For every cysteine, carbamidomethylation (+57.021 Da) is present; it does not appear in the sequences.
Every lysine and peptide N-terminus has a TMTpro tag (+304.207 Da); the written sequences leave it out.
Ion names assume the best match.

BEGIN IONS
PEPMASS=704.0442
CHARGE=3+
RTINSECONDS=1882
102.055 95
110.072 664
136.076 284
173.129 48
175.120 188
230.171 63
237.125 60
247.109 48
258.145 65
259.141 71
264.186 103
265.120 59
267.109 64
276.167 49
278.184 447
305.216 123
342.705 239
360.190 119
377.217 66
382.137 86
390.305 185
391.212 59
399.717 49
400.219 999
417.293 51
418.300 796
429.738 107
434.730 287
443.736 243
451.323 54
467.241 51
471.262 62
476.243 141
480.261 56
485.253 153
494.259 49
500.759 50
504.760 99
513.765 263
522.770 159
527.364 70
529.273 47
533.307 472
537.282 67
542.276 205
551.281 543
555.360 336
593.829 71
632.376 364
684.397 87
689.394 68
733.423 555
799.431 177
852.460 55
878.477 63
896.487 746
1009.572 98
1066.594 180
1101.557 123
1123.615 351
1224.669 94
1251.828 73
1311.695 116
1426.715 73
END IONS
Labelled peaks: y1 +R at 175.120, y2 +T at 276.167, y3 +T at 377.217, y5 +GV at 533.307, y6 +V at 632.376, y7 +T at 733.423, y8 +Y at 896.487, y9 +I at 1009.572, y10 +G at 1066.594, y11 +G at 1123.615, y12 +T at 1224.669, y13 +S at 1311.695, y14 +D at 1426.715, y14+++ at 476.243, b1 +I at 418.300, b2 +H at 555.360, b2++ at 278.184, b3 +E at 684.397, b3++ at 342.705, b4 +D at 799.431, b4++ at 400.219, b5++ +S at 443.736, b6++ +T at 494.259, b7++ +G at 522.770, b8 +G at 1101.557, b8++ at 551.281, y2-NH3 at 259.141, y3-NH3 at 360.190, y8-H2O at 878.477, b4-H2O++ at 391.212, b5-H2O++ at 434.730, b6-H2O++ at 485.253, b7-H2O++ at 513.765, b8-H2O++ at 542.276, a1 at 390.305, a2 at 527.364, int(YT-CO) at 237.125, int(YT-H2O) at 247.109, int(TVG) at 258.145, int(YT) at 265.120, int(HE) at 267.109, int(HED) at 382.137, immonium E at 102.055, immonium H at 110.072, immonium Y at 136.076, whole tag at 305.216
Assignment: IHEDSTGGIYTVGVTTR, firm, 99%
Mods: only the fixed ones | Explained intensity: 90% | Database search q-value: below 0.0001 | Source protein: Kinesin-like protein KIF21A (Kif21a, Q9QXL2) | Location: 177-193 | Stretches of unproven order: G13-V14

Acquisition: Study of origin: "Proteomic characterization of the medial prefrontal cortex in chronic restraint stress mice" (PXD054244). Sample origin: Mus musculus. Recorded for this sample: material: medial prefrontal cortex. Peptides were generated by digestion with trypsin. The instrument in this experiment was Orbitrap Fusion Lumos.